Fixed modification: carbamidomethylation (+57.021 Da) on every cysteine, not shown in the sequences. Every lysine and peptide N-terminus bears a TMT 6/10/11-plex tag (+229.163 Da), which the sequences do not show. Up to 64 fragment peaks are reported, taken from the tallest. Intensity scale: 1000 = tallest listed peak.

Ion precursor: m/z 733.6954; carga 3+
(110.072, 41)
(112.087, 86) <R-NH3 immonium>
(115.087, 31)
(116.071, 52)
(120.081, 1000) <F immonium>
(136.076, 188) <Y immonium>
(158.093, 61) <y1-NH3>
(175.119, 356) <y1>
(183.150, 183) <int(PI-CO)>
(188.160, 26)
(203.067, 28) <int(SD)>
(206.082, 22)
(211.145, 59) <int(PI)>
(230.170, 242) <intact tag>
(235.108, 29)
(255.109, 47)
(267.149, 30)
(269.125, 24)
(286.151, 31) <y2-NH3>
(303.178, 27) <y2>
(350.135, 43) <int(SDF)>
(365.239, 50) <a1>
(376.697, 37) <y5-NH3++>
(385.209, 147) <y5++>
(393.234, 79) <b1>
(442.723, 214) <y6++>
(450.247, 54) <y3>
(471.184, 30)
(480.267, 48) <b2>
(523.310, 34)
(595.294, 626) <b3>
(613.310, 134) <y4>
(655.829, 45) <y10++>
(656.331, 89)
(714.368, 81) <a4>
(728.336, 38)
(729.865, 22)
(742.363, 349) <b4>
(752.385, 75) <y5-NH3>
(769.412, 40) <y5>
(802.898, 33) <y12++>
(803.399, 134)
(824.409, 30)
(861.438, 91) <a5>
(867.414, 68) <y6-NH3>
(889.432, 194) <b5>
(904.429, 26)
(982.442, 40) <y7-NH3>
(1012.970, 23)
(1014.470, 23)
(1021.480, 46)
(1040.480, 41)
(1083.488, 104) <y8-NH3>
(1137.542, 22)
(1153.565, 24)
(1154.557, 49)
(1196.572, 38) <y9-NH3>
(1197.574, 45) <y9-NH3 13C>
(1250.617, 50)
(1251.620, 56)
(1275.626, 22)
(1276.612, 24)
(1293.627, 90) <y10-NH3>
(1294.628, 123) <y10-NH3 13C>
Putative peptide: YSDFFPITDDRYFQR (confident, 99%)
Elemental formula: C100[13C]4H144N23[15N]O29
Calculated mass: 2198.0636 Da
Precursor mass error: +0.4 ppm
Share of listed intensity explained: 82%
Bond coverage: 11 of 14
Organism: Drosophila melanogaster
Precursor neutral mass: 2198.064 Da

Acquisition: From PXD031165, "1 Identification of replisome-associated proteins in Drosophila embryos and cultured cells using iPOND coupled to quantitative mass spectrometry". The origin of the sample is Drosophila melanogaster. Sample details: extract: iPOND streptavidin pull-down of EdU-labelled nascent chromatin; multiplexed conditions: EdU pulse and thymidine chase replicates. The proteins underwent trypsin digestion. The fragments were produced by HCD.